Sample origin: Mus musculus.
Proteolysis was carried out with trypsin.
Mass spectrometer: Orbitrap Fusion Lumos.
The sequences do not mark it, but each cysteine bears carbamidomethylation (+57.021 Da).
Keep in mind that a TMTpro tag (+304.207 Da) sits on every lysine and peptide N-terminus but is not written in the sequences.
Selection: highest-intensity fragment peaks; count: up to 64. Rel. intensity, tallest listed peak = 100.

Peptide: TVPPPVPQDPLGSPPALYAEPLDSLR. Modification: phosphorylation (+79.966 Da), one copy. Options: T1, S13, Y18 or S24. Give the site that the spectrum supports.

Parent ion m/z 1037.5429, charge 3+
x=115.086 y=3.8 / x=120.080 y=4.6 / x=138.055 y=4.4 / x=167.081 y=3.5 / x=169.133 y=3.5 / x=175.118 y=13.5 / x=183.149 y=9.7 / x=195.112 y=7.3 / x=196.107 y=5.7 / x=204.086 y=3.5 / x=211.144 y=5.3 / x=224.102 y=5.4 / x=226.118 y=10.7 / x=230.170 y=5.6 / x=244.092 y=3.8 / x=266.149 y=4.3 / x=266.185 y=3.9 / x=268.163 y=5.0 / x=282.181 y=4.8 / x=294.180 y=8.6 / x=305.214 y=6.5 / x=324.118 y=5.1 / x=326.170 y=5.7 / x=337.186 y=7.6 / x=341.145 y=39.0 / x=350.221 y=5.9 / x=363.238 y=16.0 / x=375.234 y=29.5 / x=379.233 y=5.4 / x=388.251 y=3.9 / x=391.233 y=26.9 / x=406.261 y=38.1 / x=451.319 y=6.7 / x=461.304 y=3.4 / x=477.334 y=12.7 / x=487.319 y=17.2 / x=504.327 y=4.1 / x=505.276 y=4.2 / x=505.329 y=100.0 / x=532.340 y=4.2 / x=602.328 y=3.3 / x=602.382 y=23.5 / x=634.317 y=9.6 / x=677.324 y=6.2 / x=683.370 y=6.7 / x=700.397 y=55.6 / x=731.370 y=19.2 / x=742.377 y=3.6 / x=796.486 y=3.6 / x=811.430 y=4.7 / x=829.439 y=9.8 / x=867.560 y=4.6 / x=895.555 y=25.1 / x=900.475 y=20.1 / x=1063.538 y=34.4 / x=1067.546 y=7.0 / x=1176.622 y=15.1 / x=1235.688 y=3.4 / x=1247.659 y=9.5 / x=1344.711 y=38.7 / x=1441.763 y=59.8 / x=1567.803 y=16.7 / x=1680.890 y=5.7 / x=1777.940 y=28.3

A modification at S13 accounts for y9 at 1063.538, y12 at 1344.711 and y13 at 1441.763, whereas one at Y18 does not. y6 at 700.397, y12 at 1344.711 and y13 at 1441.763 can be matched with the modification on S13, but not with it on S24. Take b1 at 406.261, b2 at 505.329 and b6 at 895.555: this evidence fits S13 and not T1. So it is S13: TVPPPVPQDPLGS[Phospho]PPALYAEPLDSLR.

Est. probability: 99%
Matched peaks:
175.118	y1
375.234	y3
700.397	y6
829.439	y7
900.475	y8
1063.538	y9
1176.622	y10
1247.659	y11
1344.711	y12
1441.763	y13
406.261	b1
505.329	b2
602.382	b3
796.486	b5
895.555	b6
1235.688	b9
683.370	y6-NH3
811.430	y7-H2O
1567.803	y15-H3PO4
1680.890	y16-H3PO4
1777.940	y17-H3PO4
487.319	b2-H2O
477.334	a2
867.560	a6
183.149	int PL-CO
195.112	int PP
211.144	int PL
226.118	int PQ
244.092	int QD
266.149	int PPA
268.163	int PLG
282.181	int PAL
294.180	int VPP
326.170	int DPL
341.145	int PQD
379.233	int PPAL
391.233	int VPPP
634.317	int PPVPQD
305.214	tag ion